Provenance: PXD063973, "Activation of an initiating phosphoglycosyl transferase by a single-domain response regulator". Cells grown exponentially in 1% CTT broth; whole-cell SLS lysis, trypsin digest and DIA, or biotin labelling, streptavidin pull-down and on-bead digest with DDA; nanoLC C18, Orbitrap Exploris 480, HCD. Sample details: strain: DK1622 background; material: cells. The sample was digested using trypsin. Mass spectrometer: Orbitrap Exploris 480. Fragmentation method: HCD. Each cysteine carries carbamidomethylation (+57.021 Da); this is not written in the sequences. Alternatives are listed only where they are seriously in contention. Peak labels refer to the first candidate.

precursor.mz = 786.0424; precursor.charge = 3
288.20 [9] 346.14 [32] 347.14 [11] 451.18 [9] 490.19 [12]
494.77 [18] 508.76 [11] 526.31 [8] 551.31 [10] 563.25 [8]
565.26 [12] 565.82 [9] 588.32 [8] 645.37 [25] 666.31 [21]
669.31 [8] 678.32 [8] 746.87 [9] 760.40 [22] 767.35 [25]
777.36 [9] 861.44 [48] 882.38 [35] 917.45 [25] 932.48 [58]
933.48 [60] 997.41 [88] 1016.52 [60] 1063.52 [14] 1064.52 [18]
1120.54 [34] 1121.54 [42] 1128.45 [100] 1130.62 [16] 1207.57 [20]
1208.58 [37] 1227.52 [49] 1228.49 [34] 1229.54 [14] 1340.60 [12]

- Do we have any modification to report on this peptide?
  No modifications to list.

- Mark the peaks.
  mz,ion
565.26,y4
666.31,y5 +T
767.35,y6 +T
882.38,y7 +D
997.41,y8 +D
1128.45,y9 +M
1227.52,y10 +V
1340.60,y11 +I
777.36,y14++ +GGV
588.32,b5
917.45,b10
1016.52,b11 +V
508.76,b11++
346.14,internal-VMD
347.14,internal-MAGS

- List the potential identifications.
  VKQTMAGSGGVIVMDDTTCMVR
How sure: very high
Runners-up: n/a
Further peaks fit a co-eluting peptide: DTFSGMATDGNSVLR/2 at m/z 785.86, with y2 288.20, b4 451.18, y6 645.37, y7 760.40, y8 861.44, y9 932.48, y10 1063.52, y11 1120.54, y12 1207.57